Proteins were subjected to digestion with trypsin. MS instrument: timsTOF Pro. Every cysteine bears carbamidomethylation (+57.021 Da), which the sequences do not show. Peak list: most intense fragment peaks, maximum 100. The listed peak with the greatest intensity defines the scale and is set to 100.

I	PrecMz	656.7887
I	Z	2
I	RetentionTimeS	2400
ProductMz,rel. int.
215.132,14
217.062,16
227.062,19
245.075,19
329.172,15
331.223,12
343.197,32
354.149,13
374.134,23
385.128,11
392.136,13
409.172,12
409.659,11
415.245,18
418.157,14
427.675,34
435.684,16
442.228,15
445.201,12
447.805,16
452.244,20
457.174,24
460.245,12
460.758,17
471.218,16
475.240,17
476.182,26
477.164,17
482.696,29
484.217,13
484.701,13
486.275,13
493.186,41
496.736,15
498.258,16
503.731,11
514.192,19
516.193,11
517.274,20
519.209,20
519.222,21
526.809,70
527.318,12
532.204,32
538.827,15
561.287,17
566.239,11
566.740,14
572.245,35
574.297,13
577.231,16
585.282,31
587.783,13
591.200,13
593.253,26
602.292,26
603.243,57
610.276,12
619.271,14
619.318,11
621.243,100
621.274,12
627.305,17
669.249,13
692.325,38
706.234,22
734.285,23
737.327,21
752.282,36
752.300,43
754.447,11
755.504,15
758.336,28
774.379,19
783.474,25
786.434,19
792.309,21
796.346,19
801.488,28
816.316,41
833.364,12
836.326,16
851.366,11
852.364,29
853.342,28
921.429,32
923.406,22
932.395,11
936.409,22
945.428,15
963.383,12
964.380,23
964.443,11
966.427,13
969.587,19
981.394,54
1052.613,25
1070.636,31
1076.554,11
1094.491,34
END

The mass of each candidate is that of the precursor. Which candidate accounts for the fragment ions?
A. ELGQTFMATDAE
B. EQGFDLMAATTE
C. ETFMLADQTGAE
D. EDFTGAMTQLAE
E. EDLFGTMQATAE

Option D. b and y ions with a match: 1 for A, 2 for B, 2 for C, 11 for D and 2 for E.

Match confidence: confident
Assigned peaks:
ion	m/z
y4	460.245
y5	561.287
y6	692.325
y9	921.429
b2	245.075
b4	493.186
b6	621.243
b7	752.300
b8	853.342
b9	981.394
b10	1094.491
y4-H2O	442.228
b3-H2O	374.134
b5-H2O	532.204
b6-H2O	603.243
b7-H2O	734.285
b9-H2O	963.383
b9-NH3	964.380
a6	593.253
internal-TQL	343.197